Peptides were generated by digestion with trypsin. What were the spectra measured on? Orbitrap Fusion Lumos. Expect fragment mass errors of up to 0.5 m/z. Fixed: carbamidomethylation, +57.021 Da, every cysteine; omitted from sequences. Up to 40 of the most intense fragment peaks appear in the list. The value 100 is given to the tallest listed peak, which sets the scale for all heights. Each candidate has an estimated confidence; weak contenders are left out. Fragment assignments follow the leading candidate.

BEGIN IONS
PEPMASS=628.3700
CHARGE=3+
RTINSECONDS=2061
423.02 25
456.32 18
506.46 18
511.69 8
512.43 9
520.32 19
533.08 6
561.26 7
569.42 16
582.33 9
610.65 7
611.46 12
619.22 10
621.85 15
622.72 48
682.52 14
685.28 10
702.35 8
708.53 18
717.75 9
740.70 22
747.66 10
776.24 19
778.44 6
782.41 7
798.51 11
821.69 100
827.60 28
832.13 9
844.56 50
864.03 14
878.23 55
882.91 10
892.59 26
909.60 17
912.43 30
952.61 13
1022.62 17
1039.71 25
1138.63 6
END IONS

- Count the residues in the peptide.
  Residues: 17.

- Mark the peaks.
  533.08 [y5] | 747.66 [y7] | 844.56 [y8] | 423.02 [y8 2+] | 778.44 [y14 2+] | 821.69 [y15 2+] | 878.23 [y16 2+] | 1039.71 [b9] | 520.32 [b9 2+] | 619.22 [b11 2+] | 740.70 [b13 2+] | 776.24 [b14 2+] | 610.65 [b11-H2O 2+] | 622.72 [precursor-H2O 3+]

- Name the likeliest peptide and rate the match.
  KISNVRDLLPTLEAVSK
ID confidence: 99%

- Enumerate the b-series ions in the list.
  b9, b11, b13 and b14.